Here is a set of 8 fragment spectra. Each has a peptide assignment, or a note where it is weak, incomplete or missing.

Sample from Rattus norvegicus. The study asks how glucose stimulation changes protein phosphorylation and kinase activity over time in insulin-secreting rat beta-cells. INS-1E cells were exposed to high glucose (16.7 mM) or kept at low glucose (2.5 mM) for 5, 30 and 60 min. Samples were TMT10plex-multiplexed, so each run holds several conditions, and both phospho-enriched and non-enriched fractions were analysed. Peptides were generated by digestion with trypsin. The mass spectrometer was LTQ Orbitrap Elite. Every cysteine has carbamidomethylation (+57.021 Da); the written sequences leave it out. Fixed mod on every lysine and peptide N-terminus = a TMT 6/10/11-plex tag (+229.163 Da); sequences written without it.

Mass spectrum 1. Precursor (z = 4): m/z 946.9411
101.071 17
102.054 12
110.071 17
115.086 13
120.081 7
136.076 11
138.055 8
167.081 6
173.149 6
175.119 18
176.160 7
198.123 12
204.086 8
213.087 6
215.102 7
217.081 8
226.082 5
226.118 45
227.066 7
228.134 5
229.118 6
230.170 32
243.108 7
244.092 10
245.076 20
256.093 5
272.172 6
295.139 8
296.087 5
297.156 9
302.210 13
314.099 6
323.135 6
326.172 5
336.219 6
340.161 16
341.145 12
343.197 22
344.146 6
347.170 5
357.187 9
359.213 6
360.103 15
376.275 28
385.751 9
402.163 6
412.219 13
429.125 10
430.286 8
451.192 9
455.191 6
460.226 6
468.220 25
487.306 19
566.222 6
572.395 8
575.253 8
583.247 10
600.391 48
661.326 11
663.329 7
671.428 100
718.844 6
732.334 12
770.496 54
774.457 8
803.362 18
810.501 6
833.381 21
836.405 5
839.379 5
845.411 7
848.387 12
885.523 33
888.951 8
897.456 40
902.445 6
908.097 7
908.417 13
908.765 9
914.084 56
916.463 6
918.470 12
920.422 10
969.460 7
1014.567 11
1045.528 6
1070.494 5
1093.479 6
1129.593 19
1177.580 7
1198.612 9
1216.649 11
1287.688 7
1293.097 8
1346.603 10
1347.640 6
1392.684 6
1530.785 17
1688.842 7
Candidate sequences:
1. SLGLAVDEDSAQDPQNQPQASQDQNSHALS[+79.9663]PQV via the M+1 peak | 0.75
2. SLGLAVDEDSAQDPQNQPQASQDQNS[+79.9663]HALSPQV via the M+1 peak | 0.05
Positional isomers that this scan does not fully resolve.
Annotation for the first candidate:
- y3, 343.197
- b2, 430.286
- b3, 487.306
- b4, 600.391
- b5, 671.428
- b6, 770.496
- b7, 885.523
- b8, 1014.567
- b9, 1129.593
- y2-H2O, 228.134
- y2-NH3, 229.118
- y3-NH3, 326.172
- y4-H3PO4, 412.219
- y8-NH3++, 451.192
- b10-H2O, 1198.612
- a4, 572.395
- internal PQA, 297.156
- internal PQN, 340.161
- internal QDP, 341.145
- internal VDE, 344.146
- internal DED, 360.103
- internal DSAQ, 402.163
- internal DPQN, 455.191
- internal PQNQ, 468.220
- Imm-Q, 101.071
- Imm-E, 102.054
- Imm-H, 110.071
- cleaved tag, 230.170

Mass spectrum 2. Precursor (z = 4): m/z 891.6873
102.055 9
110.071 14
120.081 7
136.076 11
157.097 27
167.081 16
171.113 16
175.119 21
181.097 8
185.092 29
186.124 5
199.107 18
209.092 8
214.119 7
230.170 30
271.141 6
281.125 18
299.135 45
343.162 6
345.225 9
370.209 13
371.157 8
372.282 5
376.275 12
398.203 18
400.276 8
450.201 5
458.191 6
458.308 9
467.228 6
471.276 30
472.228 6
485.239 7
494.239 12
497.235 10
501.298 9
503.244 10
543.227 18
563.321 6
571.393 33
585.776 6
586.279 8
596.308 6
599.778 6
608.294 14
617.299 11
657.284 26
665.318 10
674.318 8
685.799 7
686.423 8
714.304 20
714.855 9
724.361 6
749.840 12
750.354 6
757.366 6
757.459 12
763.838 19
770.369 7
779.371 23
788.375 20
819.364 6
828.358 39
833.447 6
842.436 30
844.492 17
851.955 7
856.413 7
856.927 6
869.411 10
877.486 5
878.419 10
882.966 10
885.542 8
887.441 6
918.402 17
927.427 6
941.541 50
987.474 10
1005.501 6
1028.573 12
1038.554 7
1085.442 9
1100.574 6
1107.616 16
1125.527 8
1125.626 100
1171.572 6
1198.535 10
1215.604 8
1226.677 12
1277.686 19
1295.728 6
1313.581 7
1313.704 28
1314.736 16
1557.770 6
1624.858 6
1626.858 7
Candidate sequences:
1. RDT[+79.9663]SSNDIN[+0.9840]GGVEPTPSNVSTPSPSADLLGLR | 0.90
Modifications: phosphorylation on T3 and deamidation on N9 | Precursor error: +5.9 ppm
Annotation:
- y1, 175.119
- y3, 345.225
- y4, 458.308
- y5, 571.393
- y6, 686.423
- y7, 757.459
- y8, 844.492
- y9, 941.541
- y9++, 471.276
- y10, 1028.573
- y11, 1125.626
- y11++, 563.321
- y12, 1226.677
- y13, 1313.704
- b2, 501.298
- b7, 1085.442
- b7++, 543.227
- b8, 1198.535
- b8++, 599.778
- b9++, 657.284
- b10++, 685.799
- b11++, 714.304
- b12++, 763.838
- b13++, 828.358
- y11-H2O, 1107.616
- b7-H3PO4, 987.474
- b7-H3PO4++, 494.239
- b9-H3PO4++, 608.294
- b11-H3PO4++, 665.318
- b12-H3PO4++, 714.855
- b13-H3PO4++, 779.371
- b13-H2O++, 819.364
- b15-H3PO4++, 878.419
- b15-H2O++, 918.402
- internal GV, 157.097
- internal PS-H2O, 167.081
- internal LG, 171.113
- internal PT-H2O, 181.097
- internal PS, 185.092
- internal NV-CO, 186.124
- internal PT, 199.107
- internal NV, 214.119
- internal PSN-H2O, 281.125
- internal PSN, 299.135
- internal NDI, 343.162
- internal PSAD, 371.157
- internal PSNV, 398.203
- internal NDIN[+0.9840], 458.191
- internal PSNVS, 485.239
- internal PTPSN, 497.235
- internal PSNVST, 586.279
- internal PTPSNV, 596.308
- Imm-E, 102.055
- cleaved tag, 230.170

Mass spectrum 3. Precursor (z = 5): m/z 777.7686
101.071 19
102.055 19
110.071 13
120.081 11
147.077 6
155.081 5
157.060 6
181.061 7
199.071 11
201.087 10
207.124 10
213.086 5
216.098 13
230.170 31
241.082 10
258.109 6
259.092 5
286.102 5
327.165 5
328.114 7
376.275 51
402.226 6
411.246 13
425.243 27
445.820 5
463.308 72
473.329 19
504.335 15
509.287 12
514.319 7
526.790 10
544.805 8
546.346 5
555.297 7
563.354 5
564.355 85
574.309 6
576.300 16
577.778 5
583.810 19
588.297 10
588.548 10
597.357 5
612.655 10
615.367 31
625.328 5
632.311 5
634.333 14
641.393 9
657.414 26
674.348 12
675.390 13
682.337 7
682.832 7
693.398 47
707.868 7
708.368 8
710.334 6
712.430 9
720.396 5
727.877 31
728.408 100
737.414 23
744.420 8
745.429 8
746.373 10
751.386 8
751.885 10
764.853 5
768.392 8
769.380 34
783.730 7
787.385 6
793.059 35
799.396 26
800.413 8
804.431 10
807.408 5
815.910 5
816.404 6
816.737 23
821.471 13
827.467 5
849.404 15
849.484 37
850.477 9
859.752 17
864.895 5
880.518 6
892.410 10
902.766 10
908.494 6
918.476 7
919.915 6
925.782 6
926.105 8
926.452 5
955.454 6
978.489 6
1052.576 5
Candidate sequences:
1. RTNSDS[+79.9663]ALHQSTM[+15.9949]TPTQAESFTGGPQDAHQK via the M+2 peak | 0.45
2. RTNSDSALHQSTM[+15.9949]T[+79.9663]PTQAESFTGGPQDAHQK via the M+2 peak | 0.20
3. RTNS[+79.9663]DSALHQSTM[+15.9949]TPTQAESFTGGPQDAHQK via the M+2 peak | 0.10
4. RTNSDSALHQS[+79.9663]TM[+15.9949]TPTQAESFTGGPQDAHQK via the M+2 peak | 0.05
Positional isomers that this scan does not fully resolve.
Annotation for the first candidate:
- y1, 376.275
- y2, 504.335
- y3, 641.393
- y4, 712.430
- y5, 827.467
- y7, 1052.576
- y7++, 526.790
- y8++, 555.297
- y9++, 583.810
- y10++, 634.333
- y11++, 707.868
- y12++, 751.386
- y13++, 815.910
- y20+++, 793.059
- b8++, 577.778
- b10++, 710.334
- y10-H2O++, 625.328
- b14-NH3++, 919.915
- b16-H3PO4++, 978.489
- Imm-Q, 101.071
- Imm-E, 102.055
- Imm-H, 110.071
- Imm-F, 120.081
- cleaved tag, 230.170
- y11++ M+1, 708.368
- y12++ M+1, 751.885

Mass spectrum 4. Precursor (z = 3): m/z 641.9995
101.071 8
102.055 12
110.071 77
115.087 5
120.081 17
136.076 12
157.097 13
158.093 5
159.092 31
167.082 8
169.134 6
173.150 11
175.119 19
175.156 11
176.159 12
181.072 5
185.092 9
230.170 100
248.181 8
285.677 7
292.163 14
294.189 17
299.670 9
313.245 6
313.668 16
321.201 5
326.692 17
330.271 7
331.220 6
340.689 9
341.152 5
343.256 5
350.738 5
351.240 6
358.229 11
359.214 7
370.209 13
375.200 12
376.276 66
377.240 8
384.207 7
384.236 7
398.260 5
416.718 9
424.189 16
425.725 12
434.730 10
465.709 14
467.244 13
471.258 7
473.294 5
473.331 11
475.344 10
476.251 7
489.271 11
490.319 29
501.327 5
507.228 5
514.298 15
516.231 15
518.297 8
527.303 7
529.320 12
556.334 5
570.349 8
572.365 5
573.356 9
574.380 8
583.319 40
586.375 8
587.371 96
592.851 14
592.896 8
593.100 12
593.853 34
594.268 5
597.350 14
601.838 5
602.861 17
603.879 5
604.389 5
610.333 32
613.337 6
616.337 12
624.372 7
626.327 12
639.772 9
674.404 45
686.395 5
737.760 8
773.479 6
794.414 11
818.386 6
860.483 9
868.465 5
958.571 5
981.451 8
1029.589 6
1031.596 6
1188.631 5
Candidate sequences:
1. QMHLESPSLQS[+79.9663]K via the M+1 peak | 0.30
Annotation:
- y1, 376.276
- b1, 358.229
- b2, 489.271
- b3, 626.327
- b3++, 313.668
- b4++, 370.209
- b5, 868.465
- b5++, 434.730
- y3-H3PO4, 573.356
- y5-H3PO4, 773.479
- b2-H2O, 471.258
- b5-H2O++, 425.725
- Imm-Q, 101.071
- Imm-E, 102.055
- Imm-H, 110.071
- cleaved tag, 230.170

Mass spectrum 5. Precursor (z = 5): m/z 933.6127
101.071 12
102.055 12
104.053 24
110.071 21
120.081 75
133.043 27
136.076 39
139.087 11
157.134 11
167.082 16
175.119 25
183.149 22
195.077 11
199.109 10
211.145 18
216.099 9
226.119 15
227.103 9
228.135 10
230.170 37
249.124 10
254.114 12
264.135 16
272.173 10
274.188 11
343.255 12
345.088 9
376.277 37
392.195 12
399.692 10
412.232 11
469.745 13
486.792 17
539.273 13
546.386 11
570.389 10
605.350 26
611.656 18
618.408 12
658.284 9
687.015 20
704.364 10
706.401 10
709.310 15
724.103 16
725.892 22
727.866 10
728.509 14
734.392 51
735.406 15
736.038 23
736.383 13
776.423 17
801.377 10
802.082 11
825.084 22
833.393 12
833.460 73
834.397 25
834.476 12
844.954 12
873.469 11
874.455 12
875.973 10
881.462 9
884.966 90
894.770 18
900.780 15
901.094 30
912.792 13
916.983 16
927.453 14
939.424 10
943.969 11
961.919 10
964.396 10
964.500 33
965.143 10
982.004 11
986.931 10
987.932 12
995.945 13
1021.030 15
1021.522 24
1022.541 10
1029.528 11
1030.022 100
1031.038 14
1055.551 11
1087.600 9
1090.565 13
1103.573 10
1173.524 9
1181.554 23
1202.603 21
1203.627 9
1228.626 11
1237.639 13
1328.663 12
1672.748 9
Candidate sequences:
1. IFDEVMGCFCDS[+79.9663]PPQS[+79.9663]PTFPESGHTSLYDEDKVPR via the M+1 peak | 0.90
2. IFDEVMGCFCDS[+79.9663]PPQ[+0.9840]S[+79.9663]PTFPESGHTSLYDEDKVPR | 0.05
Deamidation and a 13C precursor both add about 1 Da.
Modifications: phosphorylation on S12 and phosphorylation on S16
Annotation for the first candidate:
- y1, 175.119
- y2, 272.173
- y4, 728.509
- y6++, 486.792
- y7, 1087.600
- y10++, 725.892
- y11++, 776.423
- y12++, 844.954
- y13++, 873.469
- y14++, 916.983
- y14+++, 611.656
- y16++, 1030.022
- y16+++, 687.015
- y17++, 1103.573
- y17+++, 736.038
- y19++, 1202.603
- y19+++, 802.082
- y23+++, 965.143
- b1, 343.255
- b3, 605.350
- b4, 734.392
- b5, 833.460
- b6, 964.500
- b7, 1021.522
- b8, 1181.554
- y16-H2O++, 1021.030
- a4, 706.401
- internal PT, 199.109
- internal PQ, 226.119
- internal PE, 227.103
- internal TF, 249.124
- Imm-Q, 101.071
- Imm-E, 102.055
- Imm-M, 104.053
- Imm-H, 110.071
- Imm-F, 120.081
- Imm-C(cam), 133.043
- Imm-Y, 136.076
- cleaved tag, 230.170

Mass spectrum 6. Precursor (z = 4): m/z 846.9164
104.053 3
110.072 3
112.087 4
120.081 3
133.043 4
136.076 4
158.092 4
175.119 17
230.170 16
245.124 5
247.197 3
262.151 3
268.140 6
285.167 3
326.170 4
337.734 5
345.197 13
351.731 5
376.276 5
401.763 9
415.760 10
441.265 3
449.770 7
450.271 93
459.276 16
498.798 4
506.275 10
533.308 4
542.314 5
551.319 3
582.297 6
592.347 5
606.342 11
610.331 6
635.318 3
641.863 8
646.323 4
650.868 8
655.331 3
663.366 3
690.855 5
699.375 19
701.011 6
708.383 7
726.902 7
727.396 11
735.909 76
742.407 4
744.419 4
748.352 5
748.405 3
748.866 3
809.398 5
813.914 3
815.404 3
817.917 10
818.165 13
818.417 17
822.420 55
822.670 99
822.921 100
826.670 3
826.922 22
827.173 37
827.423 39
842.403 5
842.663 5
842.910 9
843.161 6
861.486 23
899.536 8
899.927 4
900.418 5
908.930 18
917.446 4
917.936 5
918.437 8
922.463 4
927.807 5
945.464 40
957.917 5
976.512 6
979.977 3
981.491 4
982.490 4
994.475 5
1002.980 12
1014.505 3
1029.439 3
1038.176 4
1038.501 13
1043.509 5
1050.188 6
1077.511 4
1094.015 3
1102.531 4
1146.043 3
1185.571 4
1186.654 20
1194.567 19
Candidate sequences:
1. DKQSPS[+79.9663]QAN[+0.9840]GCSDQRPIDILEMLSR | 0.90
Modifications: phosphorylation on S6 and deamidation on N9 | Precursor error: +3.2 ppm
Annotation:
- y1, 175.119
- y2, 262.151
- y4, 506.275
- y5, 635.318
- y6, 748.405
- y7, 861.486
- y8, 976.512
- y10, 1186.654
- y12++, 735.909
- y16++, 945.464
- y17++, 1002.980
- y18++, 1038.501
- y19++, 1102.531
- b1, 345.197
- b2++, 351.731
- b3++, 415.760
- b4++, 459.276
- b7++, 655.331
- b8++, 690.855
- b13++, 957.917
- b20+++, 917.446
- y1-NH3, 158.092
- y2-NH3, 245.124
- y11-NH3++, 663.366
- y12-H2O++, 726.902
- y12-NH3++, 727.396
- y19-NH3++, 1094.015
- y21-H3PO4++, 1185.571
- b4-H2O, 899.536
- b4-H2O++, 450.271
- b5-H2O++, 498.798
- b6-H3PO4++, 542.314
- b6-H2O++, 582.297
- b7-H3PO4++, 606.342
- b7-H2O++, 646.323
- b8-H3PO4++, 641.863
- b9-H3PO4++, 699.375
- b13-H3PO4++, 908.930
- precursor-H3PO4++++, 822.420
- precursor-H2O++++, 842.403
- precursor-NH3++++, 842.663
- internal QR, 285.167
- internal PID, 326.170
- Imm-M, 104.053
- Imm-R-NH3, 112.087
- Imm-C(cam), 133.043
- cleaved tag, 230.170
- precursor-H3PO4++++ M+1, 822.670
- precursor-H3PO4++++ M+2, 822.921
- precursor-NH3++++ M+1, 842.910
- precursor-NH3++++ M+2, 843.161

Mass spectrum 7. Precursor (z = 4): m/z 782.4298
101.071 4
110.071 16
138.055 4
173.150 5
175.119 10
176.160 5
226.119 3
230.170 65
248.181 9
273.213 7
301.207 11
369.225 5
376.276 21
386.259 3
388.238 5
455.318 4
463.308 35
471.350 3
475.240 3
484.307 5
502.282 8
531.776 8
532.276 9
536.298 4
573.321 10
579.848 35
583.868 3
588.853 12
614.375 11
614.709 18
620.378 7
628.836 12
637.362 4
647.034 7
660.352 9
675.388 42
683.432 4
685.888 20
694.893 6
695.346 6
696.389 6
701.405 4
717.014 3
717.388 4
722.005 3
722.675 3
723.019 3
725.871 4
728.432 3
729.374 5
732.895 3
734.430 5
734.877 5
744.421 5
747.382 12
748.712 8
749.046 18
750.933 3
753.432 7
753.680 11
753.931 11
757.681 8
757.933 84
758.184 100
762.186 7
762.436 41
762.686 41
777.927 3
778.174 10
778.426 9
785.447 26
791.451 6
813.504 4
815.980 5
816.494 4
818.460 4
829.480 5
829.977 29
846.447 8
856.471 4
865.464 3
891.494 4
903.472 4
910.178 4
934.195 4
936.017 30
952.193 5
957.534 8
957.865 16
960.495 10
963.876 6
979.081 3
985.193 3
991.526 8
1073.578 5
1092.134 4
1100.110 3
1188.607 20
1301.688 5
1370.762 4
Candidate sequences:
1. ASNASSVGGIDIKPN[+0.9840]GKS[+79.9663]PDSK | 0.90
Modifications: deamidation on N15 and phosphorylation on S18 | Precursor error: +3.8 ppm
Annotation:
- y1, 376.276
- y2, 463.308
- y4, 675.388
- y7++, 628.836
- y9++, 734.877
- y11+++, 647.034
- b1, 301.207
- b2, 388.238
- b3, 502.282
- b4, 573.321
- b5, 660.352
- b6, 747.382
- b7, 846.447
- b8, 903.472
- b9, 960.495
- b10, 1073.578
- b11, 1188.607
- b12, 1301.688
- b13++, 829.977
- b15++, 936.017
- b17+++, 762.436
- y7-H3PO4++, 579.848
- y8-H3PO4++, 637.362
- y9-H3PO4, 1370.762
- y9-H3PO4++, 685.888
- y9-H2O++, 725.871
- y15-H3PO4++, 1092.134
- b6-H2O, 729.374
- a1, 273.213
- a7, 818.460
- precursor-H3PO4++++, 757.933
- precursor-H2O++++, 777.927
- precursor-NH3++++, 778.174
- internal KP, 455.318
- internal IK, 471.350
- internal DIKP, 683.432
- cleaved tag, 230.170
- precursor-H3PO4++++ M+1, 758.184
- precursor-NH3++++ M+1, 778.426

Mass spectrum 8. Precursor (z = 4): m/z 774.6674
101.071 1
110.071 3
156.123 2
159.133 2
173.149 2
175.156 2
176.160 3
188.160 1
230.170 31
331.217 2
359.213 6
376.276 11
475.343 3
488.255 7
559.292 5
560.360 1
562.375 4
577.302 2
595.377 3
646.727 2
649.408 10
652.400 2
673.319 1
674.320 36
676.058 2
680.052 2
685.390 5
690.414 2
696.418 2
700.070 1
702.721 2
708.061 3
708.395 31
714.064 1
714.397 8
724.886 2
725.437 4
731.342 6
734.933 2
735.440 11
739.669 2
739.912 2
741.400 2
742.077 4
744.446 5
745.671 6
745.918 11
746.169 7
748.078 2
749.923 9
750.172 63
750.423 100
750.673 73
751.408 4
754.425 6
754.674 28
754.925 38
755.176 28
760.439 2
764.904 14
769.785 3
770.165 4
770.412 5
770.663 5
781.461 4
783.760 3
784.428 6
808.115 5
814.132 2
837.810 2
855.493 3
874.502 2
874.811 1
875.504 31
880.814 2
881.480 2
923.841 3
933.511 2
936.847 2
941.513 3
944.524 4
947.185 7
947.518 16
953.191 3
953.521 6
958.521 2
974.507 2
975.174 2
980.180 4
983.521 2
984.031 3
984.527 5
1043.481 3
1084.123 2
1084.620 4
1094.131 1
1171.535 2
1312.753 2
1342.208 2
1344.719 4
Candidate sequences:
1. EEAN[+0.9840]GPTNQKPAKS[+79.9663]PESSVK | 0.90
Modifications: deamidation on N4 and phosphorylation on S14 | Precursor error: +1.5 ppm
Annotation:
- y1, 376.276
- y2, 475.343
- y3, 562.375
- y4, 649.408
- y6, 875.504
- y10++, 784.428
- y16+++, 808.115
- b1, 359.213
- b2, 488.255
- b3, 559.292
- b4, 674.320
- b5, 731.342
- b8, 1043.481
- b9, 1171.535
- b10++, 764.904
- b13+++, 685.390
- y5-H2O, 760.439
- y7-H3PO4, 944.524
- y10-H3PO4++, 735.440
- a1, 331.217
- precursor-H3PO4++++, 750.172
- precursor-H2O++++, 770.165
- precursor-NH3++++, 770.412
- Imm-Q, 101.071
- cleaved tag, 230.170
- precursor-H3PO4++++ M+1, 750.423
- precursor-H3PO4++++ M+2, 750.673
- precursor-NH3++++ M+1, 770.663